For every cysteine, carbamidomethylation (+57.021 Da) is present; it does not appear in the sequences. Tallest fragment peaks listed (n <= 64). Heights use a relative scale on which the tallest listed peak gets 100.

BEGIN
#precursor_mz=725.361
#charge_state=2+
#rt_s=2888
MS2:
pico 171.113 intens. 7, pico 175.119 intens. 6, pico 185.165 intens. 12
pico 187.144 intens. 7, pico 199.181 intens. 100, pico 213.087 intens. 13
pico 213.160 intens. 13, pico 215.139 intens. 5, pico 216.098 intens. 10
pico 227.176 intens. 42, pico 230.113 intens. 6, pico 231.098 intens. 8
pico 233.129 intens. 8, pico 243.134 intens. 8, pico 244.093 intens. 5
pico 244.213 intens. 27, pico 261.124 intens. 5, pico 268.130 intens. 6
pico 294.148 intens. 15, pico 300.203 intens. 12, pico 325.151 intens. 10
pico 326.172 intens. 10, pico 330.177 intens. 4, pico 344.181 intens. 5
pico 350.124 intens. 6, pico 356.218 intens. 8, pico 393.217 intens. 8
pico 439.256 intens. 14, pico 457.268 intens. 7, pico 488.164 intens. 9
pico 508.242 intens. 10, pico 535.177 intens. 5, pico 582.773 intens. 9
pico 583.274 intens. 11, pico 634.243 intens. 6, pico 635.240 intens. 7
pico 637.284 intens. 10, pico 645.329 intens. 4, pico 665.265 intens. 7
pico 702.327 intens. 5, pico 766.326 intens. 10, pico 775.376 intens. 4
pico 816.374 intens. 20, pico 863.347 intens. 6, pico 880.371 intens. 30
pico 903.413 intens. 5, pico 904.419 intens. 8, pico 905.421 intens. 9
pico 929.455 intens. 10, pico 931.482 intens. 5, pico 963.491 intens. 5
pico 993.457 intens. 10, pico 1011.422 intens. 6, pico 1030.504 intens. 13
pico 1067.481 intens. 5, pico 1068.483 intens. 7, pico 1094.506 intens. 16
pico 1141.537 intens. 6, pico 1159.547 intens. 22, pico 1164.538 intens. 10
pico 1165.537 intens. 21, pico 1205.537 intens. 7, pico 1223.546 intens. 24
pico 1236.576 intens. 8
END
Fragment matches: y2 at 294.148, y3 at 393.217, y4 at 508.242, y5 at 637.284, y6 at 766.326, y7 at 880.371, y8 at 993.457, y9 at 1094.506, y10 at 1223.546, b2 at 227.176, b3 at 356.218, b4 at 457.268, y6-64 at 702.327, y7-64 at 816.374, y7-17 at 863.347, y8-64 at 929.455, y9-64 at 1030.504, y10-64 at 1159.547, y10-18 at 1205.537, b4-18 at 439.256, a2 at 199.181, internal TI-28 at 187.144, internal ET-18 at 213.087, internal TI at 215.139, internal NE-28 at 216.098, internal ET at 231.098, internal IE at 243.134, internal NE at 244.093, internal IET-18 at 326.172, internal IET at 344.181, internal NEED at 488.164
Possible peptides:
1. LIETINEEDVM(ox)K (confidence 99%)
Molecular formula: C61H104N14O24S; Calculated monoisotopic mass: 1448.7069 Da; Matched intensity: 63%; Bond coverage: 9 of 11; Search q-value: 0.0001

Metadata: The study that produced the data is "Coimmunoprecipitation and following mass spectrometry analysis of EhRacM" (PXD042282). Material from Entamoeba histolytica HM-1:IMSS was analysed. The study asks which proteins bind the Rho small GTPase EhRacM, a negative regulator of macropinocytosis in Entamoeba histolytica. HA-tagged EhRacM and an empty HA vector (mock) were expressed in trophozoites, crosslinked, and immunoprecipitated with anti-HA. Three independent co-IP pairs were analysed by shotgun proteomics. Sample conditions: strain: HM-1:IMSS; material: trophozoites; genotype: empty vector (pEhEx-HA mock); treatment: DSP crosslinking; medium: BIS medium; extract: anti-HA co-immunoprecipitation eluate. Digestion enzyme: trypsin. The peptides were measured on Orbitrap Fusion Lumos.